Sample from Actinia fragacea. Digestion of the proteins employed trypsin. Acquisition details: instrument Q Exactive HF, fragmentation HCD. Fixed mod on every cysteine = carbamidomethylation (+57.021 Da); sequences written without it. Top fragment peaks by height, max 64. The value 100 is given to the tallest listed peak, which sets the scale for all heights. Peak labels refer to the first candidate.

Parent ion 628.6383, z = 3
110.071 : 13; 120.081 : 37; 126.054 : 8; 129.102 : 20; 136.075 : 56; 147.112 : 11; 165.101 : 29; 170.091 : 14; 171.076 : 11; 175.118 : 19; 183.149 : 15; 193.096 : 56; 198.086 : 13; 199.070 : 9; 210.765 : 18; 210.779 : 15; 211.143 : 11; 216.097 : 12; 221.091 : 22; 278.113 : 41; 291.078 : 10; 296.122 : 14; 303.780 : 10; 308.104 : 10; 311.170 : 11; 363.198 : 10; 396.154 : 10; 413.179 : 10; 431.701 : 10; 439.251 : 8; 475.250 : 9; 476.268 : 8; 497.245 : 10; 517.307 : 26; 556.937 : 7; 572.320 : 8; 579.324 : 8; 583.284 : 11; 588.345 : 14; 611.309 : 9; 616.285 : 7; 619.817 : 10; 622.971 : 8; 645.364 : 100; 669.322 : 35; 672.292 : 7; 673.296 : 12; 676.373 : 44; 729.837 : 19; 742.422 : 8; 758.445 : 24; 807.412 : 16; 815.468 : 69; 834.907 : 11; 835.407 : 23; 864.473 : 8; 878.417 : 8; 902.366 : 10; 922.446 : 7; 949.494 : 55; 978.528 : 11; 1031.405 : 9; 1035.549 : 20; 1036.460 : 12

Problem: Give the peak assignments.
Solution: 110.07 (immonium H); 136.08 (immonium Y); 175.12 (y1); 198.09 (b2-H2O); 199.07 (b2-NH3); 216.10 (b2); 296.12 (b3-NH3); 439.25 (int(PLID)); 556.94 (y14 3+); 579.32 (y4); 622.97 (precursor-NH3 3+); 673.30 (y11 2+); 676.37 (y5); 729.84 (y12 2+); 807.41 (y6); 834.91 (y14 2+); 878.42 (y15 2+); 922.45 (y7)

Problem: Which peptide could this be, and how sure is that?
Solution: {"QSPLIDGHNDMPYQIR": "99%"}
Likely co-fragmented peptide: GYGYGLGAGALTR (2+), giving 221.09 (b2); 278.11 (b3); 517.31 (y5); 588.35 (y6); 645.36 (y7); 758.45 (y8); 815.47 (y9); 978.53 (y10); 1035.55 (y11)